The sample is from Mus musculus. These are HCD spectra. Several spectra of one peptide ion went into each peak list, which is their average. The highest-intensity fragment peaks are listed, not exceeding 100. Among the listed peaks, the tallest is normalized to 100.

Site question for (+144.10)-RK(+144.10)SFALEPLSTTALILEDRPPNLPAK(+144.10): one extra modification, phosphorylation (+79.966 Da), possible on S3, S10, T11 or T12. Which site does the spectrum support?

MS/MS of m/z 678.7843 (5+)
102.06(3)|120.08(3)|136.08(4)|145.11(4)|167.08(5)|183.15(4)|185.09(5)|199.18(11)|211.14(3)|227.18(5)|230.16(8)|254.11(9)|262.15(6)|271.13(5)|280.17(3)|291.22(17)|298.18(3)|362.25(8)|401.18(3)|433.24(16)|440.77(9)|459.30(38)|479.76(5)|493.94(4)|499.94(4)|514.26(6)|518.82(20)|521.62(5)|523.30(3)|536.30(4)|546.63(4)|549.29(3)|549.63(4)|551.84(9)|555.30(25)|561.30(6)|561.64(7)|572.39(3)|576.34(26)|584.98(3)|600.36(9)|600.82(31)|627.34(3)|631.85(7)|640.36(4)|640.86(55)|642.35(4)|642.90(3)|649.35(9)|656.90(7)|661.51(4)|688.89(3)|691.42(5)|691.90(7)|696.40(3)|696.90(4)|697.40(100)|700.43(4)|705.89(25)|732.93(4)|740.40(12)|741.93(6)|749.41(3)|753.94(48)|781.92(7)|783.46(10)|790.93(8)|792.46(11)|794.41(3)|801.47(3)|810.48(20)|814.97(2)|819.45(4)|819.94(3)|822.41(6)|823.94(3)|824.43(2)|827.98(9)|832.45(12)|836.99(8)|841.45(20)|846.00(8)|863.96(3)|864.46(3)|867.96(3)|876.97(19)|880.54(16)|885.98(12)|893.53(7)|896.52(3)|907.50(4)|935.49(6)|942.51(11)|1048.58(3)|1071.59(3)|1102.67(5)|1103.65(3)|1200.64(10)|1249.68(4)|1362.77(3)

The answer is S3, corresponding to (+144.10)-RK(+144.10)S(+79.97)FALEPLSTTALILEDRPPNLPAK(+144.10). Ion evidence (b8+++ at 433.24, b7++ at 600.82 and b9++ at 705.89) fits S3, not S10. The site that agrees with b8+++ at 433.24, b7++ at 600.82 and b9++ at 705.89 is S3 and not T11. The evidence from b8+++ at 433.24, b7++ at 600.82 and b9++ at 705.89 fits S3 and not T12.

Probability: 99%
Assigned peaks: y11++ at 697.40, y10++ at 640.86, y12++ at 753.94, y3+ at 459.30, b7++ at 600.82, y9++ at 576.34, b9++ at 705.89, y8++ at 518.82, b12-H2O++ at 841.45, y13++ at 810.48, b13-H2O++ at 876.97, y1+ at 291.22, b8+++ at 433.24, y7+ at 880.54, b3+ at 740.40, b13++ at 885.98, LI-CO internal at 199.18, b14++ at 942.51, b7+ at 1200.64, b7-H3PO4++ at 551.84, b8++ at 649.35, y7++ at 440.77, b8-H3PO4++ at 600.36, b11-H2O++ at 790.93, b13-H3PO4++ at 836.99, y2+ at 362.25, y14++ at 846.00, y3++ at 230.16, b14-H3PO4++ at 893.53, y10-H2O++ at 631.85, b9-H3PO4++ at 656.90, LEDR internal at 514.26, LI internal at 227.18, b7-H3PO4+ at 1102.67, b5++ at 479.76, b6++ at 536.30, b10+++ at 499.94, PL-CO internal at 183.15, tag ion at 145.11, b10++ at 749.41, b6+ at 1071.59, y11-NH3++ at 688.89, PLS-H2O internal at 280.17, EDR internal at 401.18, E immonium at 102.06, y4+ at 572.39, b12-H3PO4++ at 801.47, F immonium at 120.08, PL internal at 211.14, PLS internal at 298.18, y15++ at 896.52